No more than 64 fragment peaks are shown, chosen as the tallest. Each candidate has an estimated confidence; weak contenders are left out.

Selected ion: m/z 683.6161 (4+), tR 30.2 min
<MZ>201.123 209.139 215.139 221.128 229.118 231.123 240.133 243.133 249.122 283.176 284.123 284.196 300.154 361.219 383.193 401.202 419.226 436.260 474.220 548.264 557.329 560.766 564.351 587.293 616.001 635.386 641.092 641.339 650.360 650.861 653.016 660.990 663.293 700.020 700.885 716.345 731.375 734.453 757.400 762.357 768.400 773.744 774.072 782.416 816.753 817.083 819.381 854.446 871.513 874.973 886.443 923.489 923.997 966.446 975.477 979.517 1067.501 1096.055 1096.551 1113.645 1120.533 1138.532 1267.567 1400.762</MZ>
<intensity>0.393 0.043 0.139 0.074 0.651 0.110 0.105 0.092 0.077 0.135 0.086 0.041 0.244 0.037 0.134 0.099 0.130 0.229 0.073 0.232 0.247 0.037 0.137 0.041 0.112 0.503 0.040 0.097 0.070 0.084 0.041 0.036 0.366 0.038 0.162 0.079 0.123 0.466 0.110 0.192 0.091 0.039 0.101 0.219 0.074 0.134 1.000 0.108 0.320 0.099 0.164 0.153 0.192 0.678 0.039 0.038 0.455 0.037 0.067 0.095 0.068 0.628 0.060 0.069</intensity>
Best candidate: AVLEKTDEPGKYTADGGKHVAYIIR, probability 0.99
Formula: C122H195N33O38 | Calculated mass: 2730.4341 Da | Explained intensity: 36% | Species: Homo sapiens | Residues whose order the peaks leave open: A1-V2, T6-D7, G10-K11, A14-D15, G16-K18, Y22-R25
Assigned peaks:
* 283.176 = int PGK
* 284.123 = int EPG
* 284.196 = b3
* 436.260 = y7 2+
* 474.220 = int EKTD
* 557.329 = y10 2+
* 564.351 = y4
* 616.001 = y17 3+
* 635.386 = y5
* 650.360 = y12 2+
* 650.861 = y12 2+ isotope
* 700.885 = y13 2+
* 734.453 = y6
* 757.400 = b7
* 773.744 = y21 3+
* 774.072 = y21 3+ isotope
* 782.416 = y14 2+
* 816.753 = y22 3+
* 817.083 = y22 3+ isotope
* 854.446 = y23 3+
* 871.513 = y7
* 874.973 = y16 2+
* 886.443 = b8
* 1096.055 = y20 2+
* 1096.551 = y20 2+ isotope
* 1113.645 = y10
* 1400.762 = y13

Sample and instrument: This sample is of Homo sapiens origin. Sample details: material: urine; method: MStern blot, Q Exactive, 75 min gradient, DDA. The protease used was trypsin. Which fragmentation method? HCD.